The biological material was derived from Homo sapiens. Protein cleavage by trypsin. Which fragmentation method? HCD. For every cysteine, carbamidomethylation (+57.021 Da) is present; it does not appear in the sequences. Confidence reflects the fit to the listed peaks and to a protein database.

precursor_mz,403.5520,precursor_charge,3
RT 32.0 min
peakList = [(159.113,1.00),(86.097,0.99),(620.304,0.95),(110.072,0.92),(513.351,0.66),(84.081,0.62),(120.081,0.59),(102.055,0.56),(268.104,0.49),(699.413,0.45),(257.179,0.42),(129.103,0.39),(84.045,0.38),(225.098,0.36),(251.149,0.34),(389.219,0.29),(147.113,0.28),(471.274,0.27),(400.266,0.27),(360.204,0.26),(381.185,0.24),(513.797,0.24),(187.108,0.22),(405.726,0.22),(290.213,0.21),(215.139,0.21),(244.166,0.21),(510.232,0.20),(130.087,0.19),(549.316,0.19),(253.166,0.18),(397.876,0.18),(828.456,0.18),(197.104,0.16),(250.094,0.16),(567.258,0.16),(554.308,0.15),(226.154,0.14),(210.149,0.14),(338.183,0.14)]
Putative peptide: (carb)-SHLEGELRPK (0.99)
Modified residues: carbamylation on the N-terminus; Formula: C51H85N17O17; Monoisotopic mass: 1207.6309 Da; Bonds covered: 9 of 9; From protein: Nuclear receptor corepressor 2 (NCOR2, Q9Y618); Species: Homo sapiens; Residues whose order the peaks leave open: none
Peak identities:
| m/z | ion |
|---|---|
| 84.045 | imm E-18 |
| 84.081 | imm K-17 |
| 86.097 | imm L/I |
| 102.055 | imm E |
| 110.072 | imm H |
| 129.103 | y1-18 |
| 130.087 | y1-17 |
| 147.113 | y1 |
| 226.154 | y2-18 |
| 244.166 | y2 |
| 250.094 | b2-18 |
| 251.149 | int HL |
| 257.179 | y4^2 |
| 268.104 | b2 |
| 360.204 | y9^3 |
| 381.185 | b3 |
| 397.876 | p-17^3 |
| 400.266 | y3 |
| 405.726 | y7-18^2 |
| 471.274 | y8^2 |
| 510.232 | b4 |
| 513.351 | y4 |
| 567.258 | b5 |
| 699.413 | y6 |
| 828.456 | y7 |